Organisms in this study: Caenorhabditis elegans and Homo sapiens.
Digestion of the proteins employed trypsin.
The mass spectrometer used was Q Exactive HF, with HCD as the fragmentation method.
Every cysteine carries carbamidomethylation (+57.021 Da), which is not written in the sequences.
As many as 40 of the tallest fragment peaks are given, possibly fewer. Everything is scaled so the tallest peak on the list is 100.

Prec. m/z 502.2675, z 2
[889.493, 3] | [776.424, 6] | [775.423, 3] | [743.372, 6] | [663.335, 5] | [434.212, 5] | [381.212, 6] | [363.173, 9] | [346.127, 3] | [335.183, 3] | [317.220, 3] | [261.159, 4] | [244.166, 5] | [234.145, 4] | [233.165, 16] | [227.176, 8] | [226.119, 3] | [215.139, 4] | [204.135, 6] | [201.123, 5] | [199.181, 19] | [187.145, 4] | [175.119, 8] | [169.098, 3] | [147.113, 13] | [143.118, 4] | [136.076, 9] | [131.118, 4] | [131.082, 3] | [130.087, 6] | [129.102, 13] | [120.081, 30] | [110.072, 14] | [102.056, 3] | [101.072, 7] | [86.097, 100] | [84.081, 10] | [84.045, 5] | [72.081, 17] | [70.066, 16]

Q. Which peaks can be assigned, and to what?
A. y1+ = 147.11, y2+ = 234.15, y3+ = 381.21, y6+ = 743.37, b2+ = 261.16, y1-H2O+ = 129.10, y1-NH3+ = 130.09, a2+ = 233.17, immonium Q-NH3 = 84.05, immonium K-NH3 = 84.08, immonium L/I = 86.10, immonium Q = 101.07, immonium F = 120.08, immonium Y = 136.08

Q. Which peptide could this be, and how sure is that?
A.
  LFAYQFSK (confidence 0.95)

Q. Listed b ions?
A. b2.